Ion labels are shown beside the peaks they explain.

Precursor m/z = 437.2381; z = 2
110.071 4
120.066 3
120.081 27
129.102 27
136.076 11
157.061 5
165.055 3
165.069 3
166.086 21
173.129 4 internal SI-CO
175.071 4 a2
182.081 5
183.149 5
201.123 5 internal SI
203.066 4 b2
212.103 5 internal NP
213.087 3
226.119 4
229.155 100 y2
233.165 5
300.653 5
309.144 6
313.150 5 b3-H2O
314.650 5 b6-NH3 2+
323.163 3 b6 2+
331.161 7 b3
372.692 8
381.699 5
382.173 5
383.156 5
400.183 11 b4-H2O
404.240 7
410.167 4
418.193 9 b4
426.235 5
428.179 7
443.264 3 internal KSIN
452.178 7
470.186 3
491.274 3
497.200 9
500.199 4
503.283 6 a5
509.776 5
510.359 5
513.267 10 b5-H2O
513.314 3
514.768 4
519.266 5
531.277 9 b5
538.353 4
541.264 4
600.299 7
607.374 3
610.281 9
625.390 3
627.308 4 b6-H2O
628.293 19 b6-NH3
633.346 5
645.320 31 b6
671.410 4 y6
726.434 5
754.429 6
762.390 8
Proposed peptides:
  SDKSINPL (highly likely)
Modified residues: none
Elemental formula: C37H64N10O14
Calculated monoisotopic mass: 872.4603 Da
Mass error: +1.5 ppm
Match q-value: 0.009
Protein match: Large ribosomal subunit protein uL3 (RPL3, P39023)
Taxon: Homo sapiens
Stretches of unproven order: S1-D2, P7-L8

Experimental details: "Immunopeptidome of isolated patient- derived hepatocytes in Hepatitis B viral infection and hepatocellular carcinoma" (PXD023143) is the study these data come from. Derived from Homo sapiens. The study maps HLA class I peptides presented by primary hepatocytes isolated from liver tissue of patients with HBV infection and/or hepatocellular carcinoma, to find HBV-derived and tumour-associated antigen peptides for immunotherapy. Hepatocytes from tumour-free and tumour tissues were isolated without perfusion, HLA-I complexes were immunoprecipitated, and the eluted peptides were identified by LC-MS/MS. Experimental condition: extract: HLA-I bound peptides (immunoprecipitation). Undigested sample; no protease applied. How were the spectra acquired? On Orbitrap Fusion Lumos, using HCD.